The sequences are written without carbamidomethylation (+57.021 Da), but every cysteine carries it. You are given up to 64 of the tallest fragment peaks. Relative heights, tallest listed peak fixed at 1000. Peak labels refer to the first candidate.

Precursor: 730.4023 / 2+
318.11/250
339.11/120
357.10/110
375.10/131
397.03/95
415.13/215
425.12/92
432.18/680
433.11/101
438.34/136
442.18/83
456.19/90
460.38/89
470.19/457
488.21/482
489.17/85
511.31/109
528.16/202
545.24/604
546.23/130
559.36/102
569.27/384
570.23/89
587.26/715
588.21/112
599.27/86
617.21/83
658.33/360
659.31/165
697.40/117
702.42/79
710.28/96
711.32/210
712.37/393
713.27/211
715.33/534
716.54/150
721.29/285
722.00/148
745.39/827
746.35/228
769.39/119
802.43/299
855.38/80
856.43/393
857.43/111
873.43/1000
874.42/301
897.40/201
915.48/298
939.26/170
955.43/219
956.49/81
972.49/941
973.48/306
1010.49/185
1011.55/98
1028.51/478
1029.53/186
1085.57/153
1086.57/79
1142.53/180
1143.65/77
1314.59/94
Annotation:
- 873.43: y8
- 972.49: y9
- 745.39: y7
- 587.26: b6
- 432.18: y4
- 545.24: y5
- 715.33: b7
- 488.21: b5
- 1028.51: b10
- 470.19: b5-H2O
- 856.43: y8-NH3
- 569.27: b6-H2O
- 658.33: y6
- 973.48: y9 isotope
- 874.42: y8 isotope
- 802.43: b8
- 915.48: b9
- 721.29: precursor-H2O++
- 318.11: y3
- 746.35: y7 isotope
- 955.43: y9-NH3
- 415.13: y4-NH3
- 897.40: b9-H2O
- 1029.53: b10 isotope
- 1010.49: b10-H2O
- 1142.53: b11
- 659.31: y6 isotope
- 1085.57: y10
- 375.10: b4
- 546.23: y5 isotope
- 697.40: b7-H2O
- 588.21: b6 isotope
- 857.43: y8-NH3 isotope
- 357.10: b4-H2O
- 559.36: a6
- 433.11: y4 isotope
- 570.23: b6-H2O isotope
- 489.17: b5 isotope
- 956.49: y9-NH3 isotope
- 855.38: y8-H2O
- 1086.57: y10 isotope
- 1143.65: b11 isotope
Peptide matches:
* AAMTLVQSLLNGNK | 99%
Modifications: none
Chemical formula: C62H110N18O20S
Theoretical neutral mass: 1458.7864 Da
Bond coverage: 8 of 13
Source protein: DnaA initiator-associating protein DiaA (diaA, P66818)
Residues: 30-43
Species: Escherichia coli
Precursor neutral mass: 1458.790 Da
Residues the ladder does not order: A1-T4, G12-K14

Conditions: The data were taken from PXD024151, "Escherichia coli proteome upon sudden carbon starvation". The material is from Escherichia coli. Recorded for this sample: material: cells. The digestion used trypsin. Spectra were acquired by CID fragmentation; the instrument was LTQ Orbitrap Elite. Fragment tolerance: 0.5 m/z.